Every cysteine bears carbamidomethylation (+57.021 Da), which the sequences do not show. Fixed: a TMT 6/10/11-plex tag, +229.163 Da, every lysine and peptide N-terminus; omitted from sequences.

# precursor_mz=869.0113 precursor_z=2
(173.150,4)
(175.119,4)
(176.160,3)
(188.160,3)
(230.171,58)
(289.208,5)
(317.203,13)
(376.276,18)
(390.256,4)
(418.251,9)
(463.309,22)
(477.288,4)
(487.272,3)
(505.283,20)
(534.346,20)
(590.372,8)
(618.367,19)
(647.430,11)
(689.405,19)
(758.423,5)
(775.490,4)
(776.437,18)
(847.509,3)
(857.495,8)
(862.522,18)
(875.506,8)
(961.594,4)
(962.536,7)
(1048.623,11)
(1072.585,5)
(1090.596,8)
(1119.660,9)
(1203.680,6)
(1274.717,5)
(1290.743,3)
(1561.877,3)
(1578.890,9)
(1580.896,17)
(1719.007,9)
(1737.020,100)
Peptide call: STSLASVSQLASK
Confidence in the match: almost certain
Modifications: only the fixed ones | Formula: C69[13C]8H135N17[15N]2O25 | Calculated monoisotopic mass: 1736.0086 Da | Matched intensity: 89% | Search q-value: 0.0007 | From protein: CDKN2A-interacting protein (CDKN2AIP, Q9NXV6)
Fragment ions: precursor (1737.020), tag ion (230.171), y2 (463.309), b3 (505.283), y3 (534.346), b4 (618.367), b5 (689.405), y1 (376.276), b6 (776.437), y6 (862.522), b1 (317.203), y8 (1048.623), y4 (647.430), b2 (418.251), y9 (1119.660), b9 (1090.596), b7-H2O (857.495), a4 (590.372), b7 (875.506), b8 (962.536), b10 (1203.680), b11 (1274.717), b9-H2O (1072.585), b6-H2O (758.423), a1 (289.208), y5 (775.490), a3 (477.288), a2 (390.256), y7 (961.594), a7 (847.509), b3-H2O (487.272)

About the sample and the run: Sample source (organism): Homo sapiens. Sample conditions: strain: iPSC line with NKX2-1 GFP and SFTPC tdTomato reporters; material: iPSC-derived alveolar epithelial type 2 cells; genotype: doxycycline-inducible KRAS G12D in AAVS1; extract: whole proteome; tmt mix: doxycycline vs vehicle. Enzyme: trypsin. The instrument was Q Exactive HF-X. The peak lists were processed by MaxQuant, which moves fragments of known charge to their 1+ m/z.